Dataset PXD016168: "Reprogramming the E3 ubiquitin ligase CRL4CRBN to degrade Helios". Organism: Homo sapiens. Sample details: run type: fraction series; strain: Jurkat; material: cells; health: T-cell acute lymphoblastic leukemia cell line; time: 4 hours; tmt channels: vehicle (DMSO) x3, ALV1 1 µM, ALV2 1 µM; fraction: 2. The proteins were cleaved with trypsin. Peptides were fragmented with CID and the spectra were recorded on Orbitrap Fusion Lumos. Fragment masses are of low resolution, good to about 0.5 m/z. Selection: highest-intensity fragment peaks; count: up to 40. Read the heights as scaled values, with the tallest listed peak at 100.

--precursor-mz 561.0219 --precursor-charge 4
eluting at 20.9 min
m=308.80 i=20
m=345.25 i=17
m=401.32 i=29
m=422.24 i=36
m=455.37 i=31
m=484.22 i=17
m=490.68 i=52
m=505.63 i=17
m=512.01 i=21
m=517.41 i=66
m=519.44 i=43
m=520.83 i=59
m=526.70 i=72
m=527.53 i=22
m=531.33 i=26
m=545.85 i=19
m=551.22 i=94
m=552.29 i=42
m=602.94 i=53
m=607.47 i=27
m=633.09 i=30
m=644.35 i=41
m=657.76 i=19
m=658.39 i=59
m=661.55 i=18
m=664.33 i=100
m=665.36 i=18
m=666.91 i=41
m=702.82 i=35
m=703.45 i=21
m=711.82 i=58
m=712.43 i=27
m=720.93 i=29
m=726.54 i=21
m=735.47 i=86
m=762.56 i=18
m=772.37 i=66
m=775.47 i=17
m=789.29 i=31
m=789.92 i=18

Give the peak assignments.
ion	m/z
y3	422.24
y4	551.22
y5	664.33
y6 2+	401.32
y9 2+	545.85
y10 2+	602.94
y11 2+	666.91
y12 2+	735.47
y12 3+	490.68
y15 3+	633.09
b1	345.25
b2	531.33
b3	644.35
b4	772.37
b5 2+	455.37
b6 2+	519.44
b10 2+	720.93
b11 2+	789.29
y11-H2O 2+	657.76
b9-H2O 2+	661.55
y4 13C	552.29
y5 13C	665.36

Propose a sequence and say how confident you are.
[TMT6plex]-DWIQHQNTSTHIESC[Carbamidomethyl]R - near certain

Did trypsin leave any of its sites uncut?
None were missed.

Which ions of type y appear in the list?
y3, y4, y5, y6, y9, y10, y11, y12 and y15.